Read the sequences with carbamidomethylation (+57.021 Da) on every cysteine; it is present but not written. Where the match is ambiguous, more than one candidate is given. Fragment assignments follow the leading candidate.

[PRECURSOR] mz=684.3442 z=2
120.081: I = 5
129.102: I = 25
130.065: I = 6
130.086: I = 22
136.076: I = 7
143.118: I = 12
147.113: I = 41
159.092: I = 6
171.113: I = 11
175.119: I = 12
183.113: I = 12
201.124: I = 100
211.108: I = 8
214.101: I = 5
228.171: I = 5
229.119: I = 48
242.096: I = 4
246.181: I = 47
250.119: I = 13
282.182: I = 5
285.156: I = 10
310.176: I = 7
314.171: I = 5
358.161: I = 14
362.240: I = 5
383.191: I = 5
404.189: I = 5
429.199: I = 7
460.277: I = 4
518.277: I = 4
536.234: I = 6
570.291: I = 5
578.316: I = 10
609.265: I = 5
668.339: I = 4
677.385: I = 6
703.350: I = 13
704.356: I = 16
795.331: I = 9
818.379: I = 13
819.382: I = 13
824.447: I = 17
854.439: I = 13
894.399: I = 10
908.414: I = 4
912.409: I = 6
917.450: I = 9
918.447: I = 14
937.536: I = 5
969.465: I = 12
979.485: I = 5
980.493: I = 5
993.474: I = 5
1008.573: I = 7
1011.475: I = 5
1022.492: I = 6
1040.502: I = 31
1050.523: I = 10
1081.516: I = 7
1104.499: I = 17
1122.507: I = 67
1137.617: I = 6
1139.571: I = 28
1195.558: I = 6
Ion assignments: y1-H2O at 129.102 | y1-NH3 at 130.086 | internal VA-CO at 143.118 | y1 at 147.113 | imm W at 159.092 | internal VA at 171.113 | a2 at 201.124 | b2-H2O at 211.108 | y2-H2O at 228.171 | b2 at 229.119 | y2 at 246.181 | b3-H2O at 310.176 | y3 at 383.191 | y10²⁺ at 570.291 | y5 at 668.339 | y7 at 854.439 | y8 at 969.465 | y9-H2O at 1022.492 | y9 at 1040.502 | b10-H2O at 1104.499 | b10 at 1122.507 | y10 at 1139.571
Peptide: EVVADSVWVDVK plus a sodium ion in place of a proton (+21.982 Da), site not determined
Posterior probability: 0.90
Next best: none found
Observed mass: 1366.674 Da

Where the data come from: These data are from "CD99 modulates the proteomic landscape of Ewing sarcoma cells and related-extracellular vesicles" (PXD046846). In terms of species, the sample is from Homo sapiens. Experimental condition: strain: TC-71; material: extracellular vesicles from cell culture medium; health: Ewing sarcoma; medium: IMDM with 10% vesicle-depleted fetal bovine serum; time: 24 h conditioning; extract: RIPA lysate, tryptic digest. The sample was digested using trypsin. For these measurements the instrument was Q Exactive.